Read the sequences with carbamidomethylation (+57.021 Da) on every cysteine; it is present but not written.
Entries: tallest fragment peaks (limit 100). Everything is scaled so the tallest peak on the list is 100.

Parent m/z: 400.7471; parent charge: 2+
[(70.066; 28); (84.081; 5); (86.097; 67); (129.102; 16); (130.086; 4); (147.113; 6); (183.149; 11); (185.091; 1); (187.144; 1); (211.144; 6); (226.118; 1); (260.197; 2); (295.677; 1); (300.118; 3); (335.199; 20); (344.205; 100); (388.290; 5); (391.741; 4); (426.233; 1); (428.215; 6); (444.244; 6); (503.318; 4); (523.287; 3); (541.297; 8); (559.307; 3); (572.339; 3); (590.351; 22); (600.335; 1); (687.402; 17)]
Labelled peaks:
- 147.113: y1 +K
- 260.197: y2 +L
- 388.290: y3 +K
- 503.318: y4 +D
- 590.351: y5 +S
- 295.677: y5^2
- 687.402: y6 +P
- 344.205: y6^2
- 211.144: b2 +LP
- 541.297: b5 +SDK
- 129.102: y1-H2O
- 130.086: y1-NH3
- 572.339: y5-H2O
- 335.199: y6-H2O^2
- 523.287: b5-H2O
- 183.149: a2
- 391.741: precursor-H2O^2
- 185.091: int. PS
- 300.118: int. PSD
- 428.215: int. PSDK
- 444.244: int. SDKL
- 70.066: imm(P)
- 84.081: imm(K-NH3)
- 86.097: imm(L/I)
Match: LPSDKLK (0.99)
Mods: none; Calculated mass: 799.4804 Da; Explained intensity: 98%; Source protein: Apolipophorins (100120378, A0A7M7G5E8); Location: 1707-1713; Observed mass: 799.480 Da; Stretches of unproven order: none

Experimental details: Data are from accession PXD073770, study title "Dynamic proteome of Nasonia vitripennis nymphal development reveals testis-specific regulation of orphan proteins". Taxon: Nasonia vitripennis. Proteins were subjected to digestion with trypsin. Instrument = Q Exactive HF.